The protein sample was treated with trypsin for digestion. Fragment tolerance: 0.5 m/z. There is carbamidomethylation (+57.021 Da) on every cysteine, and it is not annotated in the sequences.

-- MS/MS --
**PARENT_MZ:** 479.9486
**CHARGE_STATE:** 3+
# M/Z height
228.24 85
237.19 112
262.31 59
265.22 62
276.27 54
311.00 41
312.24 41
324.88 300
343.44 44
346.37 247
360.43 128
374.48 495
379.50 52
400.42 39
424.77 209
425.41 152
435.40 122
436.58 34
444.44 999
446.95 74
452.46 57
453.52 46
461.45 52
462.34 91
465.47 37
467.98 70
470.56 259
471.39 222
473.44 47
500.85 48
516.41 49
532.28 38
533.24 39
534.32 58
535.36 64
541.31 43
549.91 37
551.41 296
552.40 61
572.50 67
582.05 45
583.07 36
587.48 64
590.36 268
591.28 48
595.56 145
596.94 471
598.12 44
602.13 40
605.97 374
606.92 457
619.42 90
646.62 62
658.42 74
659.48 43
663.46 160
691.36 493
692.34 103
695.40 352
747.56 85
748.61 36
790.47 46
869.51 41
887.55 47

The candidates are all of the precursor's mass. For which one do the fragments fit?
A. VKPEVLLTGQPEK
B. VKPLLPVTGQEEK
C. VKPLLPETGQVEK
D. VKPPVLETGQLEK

Answer B: VKPLLPVTGQEEK.

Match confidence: 0.99
Labelled peaks: 228.24 [b2], 324.88 [b6^2], 346.37 [y6^2], 374.48 [b7^2], 424.77 [b8^2], 435.40 [y8-H2O^2], 444.44 [y8^2], 500.85 [y9^2], 533.24 [y4], 551.41 [b5], 552.40 [b5 M+1], 582.05 [b11^2], 590.36 [y5], 591.28 [y5 M+1], 596.94 [y11-H2O^2], 605.97 [y11^2], 691.36 [y6], 692.34 [y6 M+1], 747.56 [b7], 748.61 [b7 M+1], 790.47 [y7], 869.51 [y8-H2O]